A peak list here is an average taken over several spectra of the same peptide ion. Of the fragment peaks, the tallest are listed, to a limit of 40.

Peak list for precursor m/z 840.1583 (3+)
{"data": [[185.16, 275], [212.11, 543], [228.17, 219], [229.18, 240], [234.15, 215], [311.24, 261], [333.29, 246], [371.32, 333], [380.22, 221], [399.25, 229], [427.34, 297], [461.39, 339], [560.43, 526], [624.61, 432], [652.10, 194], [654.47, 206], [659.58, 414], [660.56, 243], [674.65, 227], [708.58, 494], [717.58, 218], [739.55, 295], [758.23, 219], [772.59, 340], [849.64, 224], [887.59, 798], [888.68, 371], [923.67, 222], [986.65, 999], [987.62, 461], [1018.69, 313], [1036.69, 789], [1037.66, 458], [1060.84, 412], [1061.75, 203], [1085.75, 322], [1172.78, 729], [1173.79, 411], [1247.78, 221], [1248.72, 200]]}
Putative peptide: LN[Deamidated]GIALRVPTPNVSVVDLVVQVSK (confidence 99%)
Modifications: deamidation on N2; Elemental formula: C113H196N30O34; Share of listed intensity explained: 77%; Cleavages seen: 15 of 23
Fragment annotation:
- 229.18: b2
- 234.15: y2
- 333.29: y3
- 371.32: a4
- 399.25: b4
- 461.39: y4
- 560.43: y5
- 624.61: b12²⁺
- 659.58: y6
- 708.58: b14-H2O²⁺
- 717.58: b14²⁺
- 739.55: b7
- 758.23: b15-H2O²⁺ or y22-H2O³⁺
- 772.59: y7
- 887.59: y8
- 888.68: y8 13C
- 986.65: y9
- 987.62: y9 13C
- 1018.69: b10-H2O
- 1036.69: b10
- 1037.66: b10 13C
- 1060.84: y20²⁺
- 1085.75: y10
- 1172.78: y11
- 1173.79: y11 13C
- 1247.78: b12
- 1248.72: b12 13C

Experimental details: In terms of species, the sample is from Zea mays. Method used for fragmentation: HCD. Fragment masses are of low resolution, good to about 0.5 m/z.